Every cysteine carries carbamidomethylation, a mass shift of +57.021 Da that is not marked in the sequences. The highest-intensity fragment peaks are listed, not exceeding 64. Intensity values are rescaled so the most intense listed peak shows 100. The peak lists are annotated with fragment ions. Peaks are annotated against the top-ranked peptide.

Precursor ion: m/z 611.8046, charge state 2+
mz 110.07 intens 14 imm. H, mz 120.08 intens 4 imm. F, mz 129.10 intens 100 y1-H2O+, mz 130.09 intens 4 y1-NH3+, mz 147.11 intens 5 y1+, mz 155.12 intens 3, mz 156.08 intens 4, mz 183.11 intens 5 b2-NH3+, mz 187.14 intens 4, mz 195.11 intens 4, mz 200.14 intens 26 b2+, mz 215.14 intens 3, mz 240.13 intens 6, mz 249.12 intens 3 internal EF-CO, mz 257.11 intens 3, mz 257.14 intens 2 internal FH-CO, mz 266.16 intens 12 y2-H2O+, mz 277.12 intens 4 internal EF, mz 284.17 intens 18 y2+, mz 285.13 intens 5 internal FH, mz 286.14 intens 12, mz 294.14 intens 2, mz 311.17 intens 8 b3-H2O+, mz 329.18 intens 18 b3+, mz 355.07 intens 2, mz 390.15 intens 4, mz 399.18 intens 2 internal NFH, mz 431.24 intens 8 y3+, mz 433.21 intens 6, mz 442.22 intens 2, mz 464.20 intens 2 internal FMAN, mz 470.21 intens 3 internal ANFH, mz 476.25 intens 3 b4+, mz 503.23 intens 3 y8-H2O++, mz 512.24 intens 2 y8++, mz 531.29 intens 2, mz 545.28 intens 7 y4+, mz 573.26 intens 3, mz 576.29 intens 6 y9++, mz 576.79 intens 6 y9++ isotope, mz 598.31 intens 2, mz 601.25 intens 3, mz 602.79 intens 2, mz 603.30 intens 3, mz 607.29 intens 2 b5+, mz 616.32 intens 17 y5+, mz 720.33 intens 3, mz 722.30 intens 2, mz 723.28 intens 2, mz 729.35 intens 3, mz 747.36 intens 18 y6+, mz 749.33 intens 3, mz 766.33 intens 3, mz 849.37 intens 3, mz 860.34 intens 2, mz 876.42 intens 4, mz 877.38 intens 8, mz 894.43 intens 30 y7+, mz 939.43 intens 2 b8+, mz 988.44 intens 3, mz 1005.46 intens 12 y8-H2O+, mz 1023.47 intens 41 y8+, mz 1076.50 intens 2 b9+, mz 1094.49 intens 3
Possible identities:
#1 AKEFMANFHK (confidence 0.99)
PTMs: none; Calculated mass: 1221.5965 Da; Mass error: -1.5 ppm; Matched intensity: 79%; Taxon: Homo sapiens; Residues whose order the peaks leave open: none

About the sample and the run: Organism(s): Homo sapiens. Digestion: trypsin. Fragmentation type: HCD.